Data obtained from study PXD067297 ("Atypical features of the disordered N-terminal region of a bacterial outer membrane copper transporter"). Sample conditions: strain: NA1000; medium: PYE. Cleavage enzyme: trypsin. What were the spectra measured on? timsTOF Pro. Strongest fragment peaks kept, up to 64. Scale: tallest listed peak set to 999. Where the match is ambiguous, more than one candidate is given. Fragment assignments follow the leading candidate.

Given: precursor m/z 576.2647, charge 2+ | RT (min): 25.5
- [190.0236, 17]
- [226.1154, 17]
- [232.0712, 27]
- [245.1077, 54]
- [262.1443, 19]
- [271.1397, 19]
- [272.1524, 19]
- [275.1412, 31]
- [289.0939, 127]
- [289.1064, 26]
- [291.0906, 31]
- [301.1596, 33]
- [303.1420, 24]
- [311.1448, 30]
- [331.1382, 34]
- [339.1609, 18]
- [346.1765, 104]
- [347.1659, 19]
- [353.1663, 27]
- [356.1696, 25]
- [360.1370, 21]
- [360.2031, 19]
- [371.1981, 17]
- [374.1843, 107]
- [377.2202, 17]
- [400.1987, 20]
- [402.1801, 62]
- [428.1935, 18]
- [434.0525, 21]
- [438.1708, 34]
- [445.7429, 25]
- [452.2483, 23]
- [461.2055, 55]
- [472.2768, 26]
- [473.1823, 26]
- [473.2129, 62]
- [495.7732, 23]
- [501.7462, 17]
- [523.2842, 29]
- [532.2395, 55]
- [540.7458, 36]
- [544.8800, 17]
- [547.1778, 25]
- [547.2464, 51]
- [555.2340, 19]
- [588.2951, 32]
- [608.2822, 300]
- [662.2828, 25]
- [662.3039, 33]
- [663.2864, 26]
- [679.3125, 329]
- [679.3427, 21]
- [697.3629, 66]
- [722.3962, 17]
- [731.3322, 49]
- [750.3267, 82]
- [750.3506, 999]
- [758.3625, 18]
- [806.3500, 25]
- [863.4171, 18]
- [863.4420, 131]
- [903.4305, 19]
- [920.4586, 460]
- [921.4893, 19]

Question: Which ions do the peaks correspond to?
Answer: 346.1765 is y3 +GNR, 461.2055 is y4 +D, 608.2822 is y5 +F, 679.3125 is y6 +A, 750.3506 is y7 +A, 863.4420 is y8 +I, 920.4586 is y9 +G, 540.7458 is y10²⁺ +C[+57.0215], 232.0712 is b2 +AC[+57.0215], 289.0939 is b3 +G, 402.1801 is b4 +I, 473.2129 is b5 +A, 806.3500 is b8 +AFD, 662.2828 is y6-NH3, 903.4305 is y9-NH3, 532.2395 is y10-NH3²⁺, 374.1843 is a4

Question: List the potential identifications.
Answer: AC[+57.0215]GIAAFDGNR (prob. 99%)

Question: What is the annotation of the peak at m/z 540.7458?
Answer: That peak, m/z 540.7458, is y10²⁺: the last 10 residues (CGIAAFDGNR), charge 2+.

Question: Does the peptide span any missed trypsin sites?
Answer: There are none.

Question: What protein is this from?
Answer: Amidophosphoribosyltransferase (purF, A0A0H3C8U0), residues 57 to 67.